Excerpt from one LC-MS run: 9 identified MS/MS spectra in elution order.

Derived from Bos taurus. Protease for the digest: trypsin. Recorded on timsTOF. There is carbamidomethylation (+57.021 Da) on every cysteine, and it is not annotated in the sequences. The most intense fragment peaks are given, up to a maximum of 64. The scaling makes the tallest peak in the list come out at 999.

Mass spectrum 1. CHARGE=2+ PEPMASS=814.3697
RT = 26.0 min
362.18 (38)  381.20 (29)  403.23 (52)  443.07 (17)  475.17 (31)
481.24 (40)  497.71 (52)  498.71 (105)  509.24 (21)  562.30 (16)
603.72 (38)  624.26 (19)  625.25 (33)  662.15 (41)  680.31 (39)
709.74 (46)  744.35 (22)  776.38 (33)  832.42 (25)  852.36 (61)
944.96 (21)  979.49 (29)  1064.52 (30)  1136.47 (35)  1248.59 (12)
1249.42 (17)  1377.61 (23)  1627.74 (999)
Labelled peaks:
* 403.23 = y3 +DLR
* 776.38 = y7
* 1248.59 = y11
* 1377.61 = y12 +E
* 509.24 = b4
* 624.26 = b5 +D
* 852.36 = b7 +EV
* 680.31 = y12-H2O++
* 362.18 = b3-H2O
* 1136.47 = b10-H2O
* 481.24 = a4
* 1627.74 = prec
Call: HIEEDEVQSSADLR
How sure: 0.90
Also possible: nothing close

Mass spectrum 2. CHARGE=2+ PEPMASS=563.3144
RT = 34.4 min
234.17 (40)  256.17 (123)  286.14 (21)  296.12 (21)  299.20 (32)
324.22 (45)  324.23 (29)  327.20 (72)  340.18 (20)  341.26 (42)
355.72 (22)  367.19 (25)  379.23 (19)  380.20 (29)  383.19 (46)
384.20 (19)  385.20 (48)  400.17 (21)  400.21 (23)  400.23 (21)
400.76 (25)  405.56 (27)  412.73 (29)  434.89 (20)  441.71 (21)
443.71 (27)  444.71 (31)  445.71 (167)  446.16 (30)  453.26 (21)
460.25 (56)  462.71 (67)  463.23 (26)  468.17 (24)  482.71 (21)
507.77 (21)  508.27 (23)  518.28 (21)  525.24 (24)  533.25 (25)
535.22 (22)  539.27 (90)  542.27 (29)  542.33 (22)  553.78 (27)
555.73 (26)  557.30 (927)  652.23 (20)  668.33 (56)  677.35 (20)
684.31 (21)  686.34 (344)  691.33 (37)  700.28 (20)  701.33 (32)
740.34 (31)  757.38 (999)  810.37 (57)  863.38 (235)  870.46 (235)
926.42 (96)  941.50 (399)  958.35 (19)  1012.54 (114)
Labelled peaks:
* 460.25 = y4
* 557.30 = y5 +P
* 686.34 = y6 +E
* 757.38 = y7 +A
* 870.46 = y8 +I
* 941.50 = y9 +A
* 1012.54 = y10 +A
* 256.17 = b3 +LAA
* 668.33 = y6-H2O
* 740.34 = y7-NH3
* 327.20 = AAIA internal
* 383.19 = EPGV internal
* 385.20 = AIAE internal
Call: LAAIAEPGVER
How sure: 0.99
Also possible: nothing close

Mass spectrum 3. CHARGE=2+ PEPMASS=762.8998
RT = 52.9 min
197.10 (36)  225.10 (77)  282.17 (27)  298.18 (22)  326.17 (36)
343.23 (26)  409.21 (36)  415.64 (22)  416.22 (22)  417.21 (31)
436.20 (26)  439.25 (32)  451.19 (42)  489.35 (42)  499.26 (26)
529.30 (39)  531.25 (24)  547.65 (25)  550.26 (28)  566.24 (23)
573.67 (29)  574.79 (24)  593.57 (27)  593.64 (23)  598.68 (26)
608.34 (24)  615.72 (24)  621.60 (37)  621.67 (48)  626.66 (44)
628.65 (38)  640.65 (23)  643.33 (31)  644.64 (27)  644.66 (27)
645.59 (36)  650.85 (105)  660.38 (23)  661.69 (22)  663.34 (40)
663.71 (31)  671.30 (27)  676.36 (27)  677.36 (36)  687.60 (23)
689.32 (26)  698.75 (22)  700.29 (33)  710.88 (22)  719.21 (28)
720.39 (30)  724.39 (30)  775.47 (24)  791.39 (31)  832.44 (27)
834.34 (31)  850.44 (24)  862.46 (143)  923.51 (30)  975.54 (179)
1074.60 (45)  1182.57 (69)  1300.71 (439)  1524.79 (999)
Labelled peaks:
* 343.23 = y3 +PVK
* 529.30 = y5 +GE
* 676.36 = y6 +F
* 862.46 = y8 +SV
* 975.54 = y9 +I
* 1074.60 = y10 +V
* 1300.71 = y12 +PE
* 650.85 = y12++
* 225.10 = b2 +SH
* 451.19 = b4 +PE
* 550.26 = b5 +V
* 663.34 = b6 +I
* 1182.57 = b11
* 416.22 = b8-H2O++
* 197.10 = a2
* 1524.79 = prec
* 326.17 = PEV internal
* 439.25 = PEVI internal
Call: SHPEVISVFGEPVK
How sure: 0.99
Also possible: nothing close

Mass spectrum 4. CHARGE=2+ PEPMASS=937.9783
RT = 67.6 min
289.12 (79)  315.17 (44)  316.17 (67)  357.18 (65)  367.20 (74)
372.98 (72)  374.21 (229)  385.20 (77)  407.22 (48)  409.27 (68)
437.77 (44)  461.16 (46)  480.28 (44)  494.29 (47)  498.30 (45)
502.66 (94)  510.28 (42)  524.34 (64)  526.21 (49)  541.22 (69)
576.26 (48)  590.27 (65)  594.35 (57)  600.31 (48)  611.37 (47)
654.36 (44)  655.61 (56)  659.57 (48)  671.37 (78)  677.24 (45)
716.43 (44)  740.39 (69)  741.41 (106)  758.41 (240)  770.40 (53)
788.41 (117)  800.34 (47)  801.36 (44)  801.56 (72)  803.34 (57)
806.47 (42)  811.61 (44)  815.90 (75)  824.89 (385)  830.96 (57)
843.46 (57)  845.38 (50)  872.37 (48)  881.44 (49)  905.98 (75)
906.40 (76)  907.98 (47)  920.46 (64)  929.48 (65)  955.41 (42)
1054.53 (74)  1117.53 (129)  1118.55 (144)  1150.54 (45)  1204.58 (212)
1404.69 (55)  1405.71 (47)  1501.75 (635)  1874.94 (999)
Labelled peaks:
* 788.41 = y7
* 1204.58 = y11
* 1404.69 = y13 +SL
* 1501.75 = y14 +P
* 824.89 = y15++ +M[Oxidation]
* 881.44 = y16++ +L
* 374.21 = b3 +ILM[Oxidation]
* 671.37 = b6 +PSL
* 758.41 = b7 +S
* 770.40 = y7-H2O
* 494.29 = b5-CH4SO
* 740.39 = b7-H2O
* 905.98 = prec-CH4SO++
* 1874.94 = prec
Call: ILM[Oxidation]PSLSPTMEEGNIVK
How sure: 0.90
Also possible: nothing close

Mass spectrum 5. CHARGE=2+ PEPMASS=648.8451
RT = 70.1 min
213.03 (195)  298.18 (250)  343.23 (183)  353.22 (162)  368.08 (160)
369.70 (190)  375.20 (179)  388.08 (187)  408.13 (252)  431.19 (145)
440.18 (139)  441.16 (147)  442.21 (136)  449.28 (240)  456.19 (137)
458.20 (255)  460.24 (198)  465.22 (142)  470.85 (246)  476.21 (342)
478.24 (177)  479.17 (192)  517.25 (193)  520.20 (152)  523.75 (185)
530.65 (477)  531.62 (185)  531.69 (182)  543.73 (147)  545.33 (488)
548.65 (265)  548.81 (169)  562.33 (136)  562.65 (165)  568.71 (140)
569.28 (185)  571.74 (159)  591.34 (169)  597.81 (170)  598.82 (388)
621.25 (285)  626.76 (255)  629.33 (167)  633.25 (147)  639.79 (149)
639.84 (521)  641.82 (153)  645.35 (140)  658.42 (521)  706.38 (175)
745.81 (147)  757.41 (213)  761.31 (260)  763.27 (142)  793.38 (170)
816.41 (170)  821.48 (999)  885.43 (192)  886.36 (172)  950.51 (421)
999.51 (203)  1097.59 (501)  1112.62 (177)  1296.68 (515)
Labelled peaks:
* 545.33 = y5
* 658.42 = y6 +I
* 821.48 = y7 +Y
* 950.51 = y8 +E
* 1097.59 = y9 +F
* 476.21 = b4
* 458.20 = b4-H2O
* 639.84 = prec-H2O++
* 1296.68 = prec
* 440.18 = FEY internal
Call: QAFEYISVALR
How sure: 0.90
Also possible: nothing close

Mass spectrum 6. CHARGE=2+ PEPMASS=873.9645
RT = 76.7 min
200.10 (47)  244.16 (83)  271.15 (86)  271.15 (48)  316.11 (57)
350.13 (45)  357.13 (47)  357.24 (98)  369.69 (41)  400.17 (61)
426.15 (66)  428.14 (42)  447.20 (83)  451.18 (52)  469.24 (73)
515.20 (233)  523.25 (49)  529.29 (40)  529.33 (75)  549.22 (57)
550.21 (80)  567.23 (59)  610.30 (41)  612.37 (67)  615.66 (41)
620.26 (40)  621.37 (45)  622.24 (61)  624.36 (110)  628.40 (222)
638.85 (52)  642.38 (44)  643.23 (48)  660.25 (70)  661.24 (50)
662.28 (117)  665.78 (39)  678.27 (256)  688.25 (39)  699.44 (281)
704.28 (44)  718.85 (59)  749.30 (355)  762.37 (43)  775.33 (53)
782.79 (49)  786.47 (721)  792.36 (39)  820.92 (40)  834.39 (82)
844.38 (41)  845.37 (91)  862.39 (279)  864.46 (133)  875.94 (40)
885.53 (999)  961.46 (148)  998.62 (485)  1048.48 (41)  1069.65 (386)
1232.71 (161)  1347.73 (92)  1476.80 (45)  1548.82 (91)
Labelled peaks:
* 244.16 = y2 +PK
* 357.24 = y3 +L
* 529.33 = y5 +AT
* 628.40 = y6 +V
* 699.44 = y7 +A
* 786.47 = y8 +S
* 885.53 = y9 +V
* 998.62 = y10 +L
* 1069.65 = y11 +A
* 1232.71 = y12 +Y
* 1347.73 = y13 +D
* 1476.80 = y14 +E
* 200.10 = b2 +AQ
* 400.17 = b4 +AE
* 515.20 = b5 +D
* 678.27 = b6 +Y
* 749.30 = b7 +A
* 862.39 = b8 +L
* 961.46 = b9 +V
* 1048.48 = b10 +S
* 660.25 = b6-H2O
* 661.24 = b6-NH3
* 844.38 = b8-H2O
* 845.37 = b8-NH3
* 834.39 = a8
* 316.11 = AED internal
Call: AQAEDYALVSAVATLPK
How sure: 0.99
Also possible: nothing close

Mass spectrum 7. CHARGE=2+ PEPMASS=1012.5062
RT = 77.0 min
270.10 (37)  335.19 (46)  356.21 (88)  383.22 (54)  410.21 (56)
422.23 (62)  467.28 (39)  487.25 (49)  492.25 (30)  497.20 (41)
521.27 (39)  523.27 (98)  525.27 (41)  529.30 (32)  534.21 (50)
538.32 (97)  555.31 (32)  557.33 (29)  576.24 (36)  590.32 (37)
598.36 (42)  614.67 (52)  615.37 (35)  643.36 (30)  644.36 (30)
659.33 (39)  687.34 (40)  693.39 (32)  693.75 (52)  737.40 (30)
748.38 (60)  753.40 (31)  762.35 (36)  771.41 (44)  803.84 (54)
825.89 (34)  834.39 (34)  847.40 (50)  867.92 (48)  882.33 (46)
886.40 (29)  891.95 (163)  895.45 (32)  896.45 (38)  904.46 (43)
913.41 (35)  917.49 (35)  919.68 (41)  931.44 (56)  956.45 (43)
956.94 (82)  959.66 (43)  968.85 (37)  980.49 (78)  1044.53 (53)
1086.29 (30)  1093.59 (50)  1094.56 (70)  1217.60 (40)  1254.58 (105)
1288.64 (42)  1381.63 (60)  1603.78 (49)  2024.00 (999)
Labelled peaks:
* 335.19 = y3 +STK
* 523.27 = y5 +TS
* 737.40 = y7 +TL
* 980.49 = y9 +NE
* 1381.63 = y12 +QCL
* 356.21 = b3 +LEL
* 643.36 = b6 +SSL
* 771.41 = b7 +Q
* 931.44 = b8 +C
* 1044.53 = b9 +L
* 825.89 = y15-H2O++
* 753.40 = b7-H2O
* 615.37 = a6
* 2024.00 = prec
Call: LELSSLQCLNETLTSSTK
How sure: 0.90
Also possible: nothing close

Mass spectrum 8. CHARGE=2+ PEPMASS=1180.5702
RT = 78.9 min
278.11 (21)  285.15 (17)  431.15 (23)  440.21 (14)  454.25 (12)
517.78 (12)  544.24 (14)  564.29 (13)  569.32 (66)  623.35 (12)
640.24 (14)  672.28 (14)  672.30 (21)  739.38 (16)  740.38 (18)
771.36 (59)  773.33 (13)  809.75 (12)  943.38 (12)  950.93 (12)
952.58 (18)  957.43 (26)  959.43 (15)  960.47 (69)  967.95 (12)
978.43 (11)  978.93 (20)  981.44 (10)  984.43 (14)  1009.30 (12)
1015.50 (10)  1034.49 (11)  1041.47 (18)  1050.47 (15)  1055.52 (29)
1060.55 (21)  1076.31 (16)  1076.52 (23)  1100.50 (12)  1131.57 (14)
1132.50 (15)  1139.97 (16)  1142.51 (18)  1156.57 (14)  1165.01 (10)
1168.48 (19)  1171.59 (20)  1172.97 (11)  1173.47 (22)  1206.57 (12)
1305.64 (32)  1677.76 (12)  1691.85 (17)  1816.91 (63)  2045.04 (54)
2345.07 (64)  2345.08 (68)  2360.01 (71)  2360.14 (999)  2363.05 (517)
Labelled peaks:
* 569.32 = y5
* 960.47 = y8 +NYN
* 1206.57 = y10 +M[Oxidation]V
* 1305.64 = y11 +V
* 1816.91 = y16
* 2045.04 = y18 +DL
* 431.15 = b3 +WED
* 544.24 = b4 +L
* 672.30 = b5 +Q
* 771.36 = b6 +V
* 1055.52 = b9 +GQV
* 1677.76 = b14
* 1171.59 = prec-H2O++
* 2360.14 = prec
Call: WEDLQVGQVVM[Oxidation]VNYNPDLPK
How sure: 0.90
Also possible: nothing close

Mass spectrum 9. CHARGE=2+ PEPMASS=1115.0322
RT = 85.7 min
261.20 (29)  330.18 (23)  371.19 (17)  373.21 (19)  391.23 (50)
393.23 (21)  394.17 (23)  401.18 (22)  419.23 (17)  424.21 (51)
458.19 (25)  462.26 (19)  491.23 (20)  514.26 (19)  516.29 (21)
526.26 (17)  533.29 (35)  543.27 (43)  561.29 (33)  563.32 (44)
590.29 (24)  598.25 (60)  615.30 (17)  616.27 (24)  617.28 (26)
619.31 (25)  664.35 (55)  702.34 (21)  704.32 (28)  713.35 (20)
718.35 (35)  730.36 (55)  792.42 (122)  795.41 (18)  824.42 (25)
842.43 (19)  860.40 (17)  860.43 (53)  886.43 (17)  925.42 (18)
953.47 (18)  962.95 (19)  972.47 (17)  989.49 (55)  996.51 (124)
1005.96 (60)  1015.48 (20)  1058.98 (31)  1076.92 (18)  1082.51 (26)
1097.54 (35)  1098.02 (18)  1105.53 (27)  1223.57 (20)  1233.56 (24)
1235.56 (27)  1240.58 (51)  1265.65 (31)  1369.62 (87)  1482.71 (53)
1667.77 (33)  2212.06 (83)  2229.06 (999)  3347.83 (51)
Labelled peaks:
* 391.23 = y3 +MLK
* 563.32 = y5 +TA
* 792.42 = y8 +GAT
* 996.51 = y10 +GF
* 1240.58 = y12 +DE
* 1369.62 = y13 +E
* 1482.71 = y14 +L
* 373.21 = b4
* 561.29 = b6 +ST
* 860.43 = b8 +WL
* 989.49 = b9 +E
* 1233.56 = b11 +DE
* 1223.57 = y12-NH3
* 1005.96 = y19-H2O++
* 543.27 = b6-H2O
* 842.43 = b8-H2O
* 533.29 = a6
* 2229.06 = prec
Call: LSATSTWLEDEGFGATTAMLK
How sure: 0.90
Also possible: nothing close